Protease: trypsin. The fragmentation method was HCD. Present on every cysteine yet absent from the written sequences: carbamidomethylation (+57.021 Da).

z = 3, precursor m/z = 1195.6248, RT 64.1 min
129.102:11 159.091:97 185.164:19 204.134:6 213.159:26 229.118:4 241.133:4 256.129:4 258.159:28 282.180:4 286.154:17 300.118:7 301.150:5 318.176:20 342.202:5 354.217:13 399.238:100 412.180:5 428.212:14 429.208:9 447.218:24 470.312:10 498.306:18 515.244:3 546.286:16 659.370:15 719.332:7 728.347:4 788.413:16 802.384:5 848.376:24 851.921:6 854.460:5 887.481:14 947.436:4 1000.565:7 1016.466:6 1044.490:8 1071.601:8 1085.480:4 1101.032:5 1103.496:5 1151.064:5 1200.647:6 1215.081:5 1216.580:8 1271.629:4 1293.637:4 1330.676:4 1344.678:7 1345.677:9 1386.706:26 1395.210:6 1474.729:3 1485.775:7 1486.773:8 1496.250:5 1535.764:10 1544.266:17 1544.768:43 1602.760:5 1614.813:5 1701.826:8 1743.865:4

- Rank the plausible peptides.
  LVWVPSDKSGFEPASLKEEVGEEAIVELVENGK
Reliability: 0.99

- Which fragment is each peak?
  204.13 = y2 | 318.18 = y3 | 447.22 = y4 | 546.29 = y5 | 659.37 = y6 | 788.41 = y7 | 887.48 = y8 | 1000.57 = y9 | 1071.60 = y10 | 1200.65 = y11 | 1386.71 = y13 | 1485.78 = y14 | 1614.81 = y15 | 1743.87 = y16 | 1330.68 = y25++ | 1544.27 = y29++ | 213.16 = b2 | 399.24 = b3 | 498.31 = b4 | 1345.68 = b12 | 129.10 = y1-H2O | 301.15 = y3-NH3 | 429.21 = y4-H2O | 1535.76 = y29-NH3++ | 185.16 = a2 | 470.31 = a4 | 229.12 = internal-EV | 256.13 = internal-PAS | 258.16 = internal-VW-CO | 286.15 = internal-VW | 300.12 = internal-PSD | 342.20 = internal-IVE | 428.21 = internal-PSDK | 515.24 = internal-PSDKS | 159.09 = Imm-W | 1486.77 = y14 isotope | 1544.77 = y29++ isotope

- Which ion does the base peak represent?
  You are looking at b3 at m/z 399.238, which corresponds to the first 3 residues (LVW), charge 1+.

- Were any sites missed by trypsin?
  Missed cleavage count: 2; located after K8 and K17.

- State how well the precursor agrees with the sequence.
  Referenced to the computed m/z of 1195.6172, the error is +6.4 ppm.

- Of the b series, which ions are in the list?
  b2, b3, b4 and b12.